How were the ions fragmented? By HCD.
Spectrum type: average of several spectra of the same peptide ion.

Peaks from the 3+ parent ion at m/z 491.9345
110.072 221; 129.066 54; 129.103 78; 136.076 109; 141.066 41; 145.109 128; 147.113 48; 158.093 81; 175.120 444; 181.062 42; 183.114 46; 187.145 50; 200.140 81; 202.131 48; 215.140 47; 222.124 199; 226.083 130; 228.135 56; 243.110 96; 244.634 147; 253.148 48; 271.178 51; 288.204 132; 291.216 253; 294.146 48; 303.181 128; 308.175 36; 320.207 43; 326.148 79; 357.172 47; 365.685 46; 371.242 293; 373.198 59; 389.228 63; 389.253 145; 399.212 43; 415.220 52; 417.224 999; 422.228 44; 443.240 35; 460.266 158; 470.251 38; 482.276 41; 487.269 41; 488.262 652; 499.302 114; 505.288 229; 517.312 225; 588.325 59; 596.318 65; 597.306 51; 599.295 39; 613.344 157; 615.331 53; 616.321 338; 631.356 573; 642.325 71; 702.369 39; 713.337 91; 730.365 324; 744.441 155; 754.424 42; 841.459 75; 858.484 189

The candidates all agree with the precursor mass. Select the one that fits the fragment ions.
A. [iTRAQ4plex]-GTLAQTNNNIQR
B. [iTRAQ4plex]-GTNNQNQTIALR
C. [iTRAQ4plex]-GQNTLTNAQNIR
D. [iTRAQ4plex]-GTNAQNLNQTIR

D = [iTRAQ4plex]-GTNAQNLNQTIR.

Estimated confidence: 0.99
Assignments:
* 145.109 = tag ion
* 158.093 = y(1)-NH3
* 175.120 = y(1)
* 187.145 = internal TI-CO
* 200.140 = internal NL-CO
* 202.131 = b(1)
* 215.140 = internal TI
* 228.135 = internal NL
* 243.110 = internal QN
* 271.178 = y(2)-NH3
* 288.204 = y(2)
* 303.181 = b(2)
* 371.242 = y(3)-H2O
* 389.228 = a(3)
* 389.253 = y(3)
* 399.212 = b(3)-H2O
* 417.224 = b(3)
* 460.266 = a(4)
* 470.251 = b(4)-H2O
* 488.262 = b(4)
* 499.302 = y(4)-H2O
* 517.312 = y(4)
* 588.325 = a(5)
* 599.295 = b(5)-NH3
* 613.344 = y(5)-H2O
* 616.321 = b(5)
* 631.356 = y(5)
* 702.369 = a(6)
* 713.337 = b(6)-NH3
* 730.365 = b(6)
* 744.441 = y(6)
* 841.459 = y(7)-NH3
* 858.484 = y(7)